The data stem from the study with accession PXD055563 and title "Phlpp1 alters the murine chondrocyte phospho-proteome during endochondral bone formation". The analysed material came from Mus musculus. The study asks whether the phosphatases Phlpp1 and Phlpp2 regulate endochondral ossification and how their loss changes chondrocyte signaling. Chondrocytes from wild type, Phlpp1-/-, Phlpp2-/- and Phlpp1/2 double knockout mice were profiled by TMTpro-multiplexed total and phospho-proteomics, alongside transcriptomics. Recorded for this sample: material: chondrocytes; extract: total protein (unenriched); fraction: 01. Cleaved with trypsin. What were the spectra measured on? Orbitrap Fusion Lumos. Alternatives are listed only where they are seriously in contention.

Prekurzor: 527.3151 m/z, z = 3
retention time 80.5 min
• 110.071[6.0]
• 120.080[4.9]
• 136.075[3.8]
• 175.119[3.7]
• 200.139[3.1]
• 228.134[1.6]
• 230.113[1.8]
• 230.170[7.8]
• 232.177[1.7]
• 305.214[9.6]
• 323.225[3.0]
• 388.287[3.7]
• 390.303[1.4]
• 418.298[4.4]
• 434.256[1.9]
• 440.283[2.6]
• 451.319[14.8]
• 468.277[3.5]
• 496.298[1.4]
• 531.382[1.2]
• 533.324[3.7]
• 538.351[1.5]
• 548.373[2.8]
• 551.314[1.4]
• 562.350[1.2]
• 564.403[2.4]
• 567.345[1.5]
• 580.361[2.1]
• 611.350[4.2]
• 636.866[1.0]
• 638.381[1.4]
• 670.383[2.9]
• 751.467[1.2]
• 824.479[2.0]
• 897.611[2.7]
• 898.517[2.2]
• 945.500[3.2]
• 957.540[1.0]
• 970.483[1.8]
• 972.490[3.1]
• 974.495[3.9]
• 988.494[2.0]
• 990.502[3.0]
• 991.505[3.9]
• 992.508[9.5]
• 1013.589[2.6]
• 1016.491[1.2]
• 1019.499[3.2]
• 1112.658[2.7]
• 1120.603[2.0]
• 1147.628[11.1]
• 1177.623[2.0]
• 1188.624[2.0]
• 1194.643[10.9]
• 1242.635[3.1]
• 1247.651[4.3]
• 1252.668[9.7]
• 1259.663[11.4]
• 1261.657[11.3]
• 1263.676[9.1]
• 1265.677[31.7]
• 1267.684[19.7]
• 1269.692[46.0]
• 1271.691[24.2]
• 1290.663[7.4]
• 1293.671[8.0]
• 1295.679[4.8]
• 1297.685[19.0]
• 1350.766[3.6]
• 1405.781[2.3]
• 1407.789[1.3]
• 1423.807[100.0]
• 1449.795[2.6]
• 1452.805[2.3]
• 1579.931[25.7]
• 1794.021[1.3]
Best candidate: [TMTpro]-YVALVQEK[TMTpro] with a sodium ion in place of a proton (+21.982 Da); the site is not settled
Chance of being right: 40%
Other candidates: other, probability 60%
Neutral mass: 1578.923 Da
Peaks accounted for:
- 451.319: y1
- 1013.589: y6
- 1112.658: y7
- 468.277: b1
- 567.345: b2
- 638.381: b3
- 751.467: b4
- 440.283: a1
- 1579.931: precursor
- 136.075: immonium Y
- 305.214: whole tag